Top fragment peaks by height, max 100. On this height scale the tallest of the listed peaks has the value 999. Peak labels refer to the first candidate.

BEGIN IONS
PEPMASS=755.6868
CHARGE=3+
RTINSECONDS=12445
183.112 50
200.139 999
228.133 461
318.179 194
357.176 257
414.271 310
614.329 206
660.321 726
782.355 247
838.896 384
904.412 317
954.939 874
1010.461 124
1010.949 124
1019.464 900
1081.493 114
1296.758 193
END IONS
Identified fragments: 614.329 = y4+, 660.321 = y10++, 782.355 = y12++, 838.896 = y13++, 904.412 = y14++, 954.939 = y15++, 1019.464 = y16++, 228.133 = b2+, 357.176 = b3+, 1010.461 = y16-H2O++, 1010.949 = y16-NH3++, 200.139 = a2+
Candidates:
#1 NLETMIEDGTFREDLYYR, strong, 90%
Precursor error: -1.5 ppm | Bond coverage: 7 of 17 | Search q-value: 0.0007 | Organism: Pseudomonas putida | Neutral mass: 2264.039 Da

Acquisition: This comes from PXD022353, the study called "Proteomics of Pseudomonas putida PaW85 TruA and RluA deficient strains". This sample is of Pseudomonas putida KT2440 origin. Conditions of this sample: strain: PaW85 (KT2440 isogenic); material: whole cells; genotype: wild type; medium: M9 glucose + casamino acids; time: mid-log phase. The peptides result from digestion with trypsin. Instrument | LTQ Orbitrap XL.